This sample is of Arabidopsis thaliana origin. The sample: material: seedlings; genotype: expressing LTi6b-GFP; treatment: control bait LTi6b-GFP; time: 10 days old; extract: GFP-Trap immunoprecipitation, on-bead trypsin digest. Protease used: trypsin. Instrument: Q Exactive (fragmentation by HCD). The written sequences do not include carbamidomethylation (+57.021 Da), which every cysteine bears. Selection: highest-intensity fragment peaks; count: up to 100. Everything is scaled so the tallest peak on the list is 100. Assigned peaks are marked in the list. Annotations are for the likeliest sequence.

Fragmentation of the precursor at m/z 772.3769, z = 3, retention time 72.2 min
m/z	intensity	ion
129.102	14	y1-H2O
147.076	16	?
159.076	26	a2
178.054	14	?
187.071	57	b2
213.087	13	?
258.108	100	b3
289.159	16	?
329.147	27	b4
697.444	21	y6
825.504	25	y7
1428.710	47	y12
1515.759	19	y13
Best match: DAAALETQSPEDFDQPSPLRK [strong]
PTMs: none
Error: +0.5 ppm
Share of listed intensity explained: 85%
Neutral mass: 2314.109 Da